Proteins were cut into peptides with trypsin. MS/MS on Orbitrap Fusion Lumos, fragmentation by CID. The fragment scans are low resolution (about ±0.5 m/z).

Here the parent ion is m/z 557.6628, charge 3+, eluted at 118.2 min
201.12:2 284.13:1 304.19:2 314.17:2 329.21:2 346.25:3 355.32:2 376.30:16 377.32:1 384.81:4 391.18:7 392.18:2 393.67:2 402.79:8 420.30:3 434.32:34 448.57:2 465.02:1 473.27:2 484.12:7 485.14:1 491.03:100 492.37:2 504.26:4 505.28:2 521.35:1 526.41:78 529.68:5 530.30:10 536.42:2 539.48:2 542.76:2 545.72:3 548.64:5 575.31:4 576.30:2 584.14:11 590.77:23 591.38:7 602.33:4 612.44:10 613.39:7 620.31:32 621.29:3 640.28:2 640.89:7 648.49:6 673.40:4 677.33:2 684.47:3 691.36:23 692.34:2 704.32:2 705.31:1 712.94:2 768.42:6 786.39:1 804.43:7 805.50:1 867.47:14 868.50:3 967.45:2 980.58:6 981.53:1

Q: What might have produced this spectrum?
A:
1. (+229.16)-VPINDVLAEDK(+229.16) 99%

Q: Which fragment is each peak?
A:
mz,ion
376.30,y(1)
620.31,y(3)
691.36,y(4)
346.25,y(4)²⁺
804.43,y(5)
402.79,y(5)²⁺
329.21,b(1)
768.42,b(5)
384.81,b(5)²⁺
867.47,b(6)
434.32,b(6)²⁺
980.58,b(7)
491.03,b(7)²⁺
526.41,b(8)²⁺
590.77,b(9)²⁺
648.49,b(10)²⁺
602.33,y(3)-H2O
673.40,y(4)-H2O
377.32,y(1)+i
621.29,y(3)+i
692.34,y(4)+i
805.50,y(5)+i
868.50,b(6)+i
981.53,b(7)+i

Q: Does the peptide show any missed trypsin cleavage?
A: It has none.